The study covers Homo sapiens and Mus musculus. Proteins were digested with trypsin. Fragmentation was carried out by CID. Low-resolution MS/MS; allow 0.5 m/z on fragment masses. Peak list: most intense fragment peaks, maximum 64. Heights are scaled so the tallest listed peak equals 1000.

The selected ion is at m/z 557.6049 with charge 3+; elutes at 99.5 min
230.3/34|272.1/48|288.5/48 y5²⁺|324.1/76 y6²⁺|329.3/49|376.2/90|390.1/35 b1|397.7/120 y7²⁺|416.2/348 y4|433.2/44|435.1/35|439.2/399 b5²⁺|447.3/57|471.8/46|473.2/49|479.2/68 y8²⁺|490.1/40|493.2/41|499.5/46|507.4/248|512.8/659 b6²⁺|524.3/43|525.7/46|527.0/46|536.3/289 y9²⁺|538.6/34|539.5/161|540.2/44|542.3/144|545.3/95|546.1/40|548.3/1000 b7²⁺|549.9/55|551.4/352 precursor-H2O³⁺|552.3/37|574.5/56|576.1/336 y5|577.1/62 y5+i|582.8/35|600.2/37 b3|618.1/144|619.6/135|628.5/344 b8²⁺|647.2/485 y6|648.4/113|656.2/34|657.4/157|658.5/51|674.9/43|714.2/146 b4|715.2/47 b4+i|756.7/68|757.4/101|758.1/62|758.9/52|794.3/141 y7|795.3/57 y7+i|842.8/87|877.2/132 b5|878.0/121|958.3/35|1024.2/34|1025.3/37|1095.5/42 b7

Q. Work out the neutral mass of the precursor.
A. First m/z − 1.00728, then × 3: 1669.793 Da.

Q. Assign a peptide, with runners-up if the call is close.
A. (tmt)-C(cam)PLNYFAC(cam)PSGR
P(correct): 99%

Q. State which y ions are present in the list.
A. y4, y5, y6, y7, y8 and y9.

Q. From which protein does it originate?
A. Prolow-density lipoprotein receptor-related protein 1 (LRP1, Q07954, Homo sapiens), residues 2696 to 2707; number of other genes with the same peptide: 1.

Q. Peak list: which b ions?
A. b1, b3, b4, b5, b6, b7 and b8.

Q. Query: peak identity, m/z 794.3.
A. Identity of m/z 794.3: y7 - the last 7 residues (FACPSGR), charge 1+.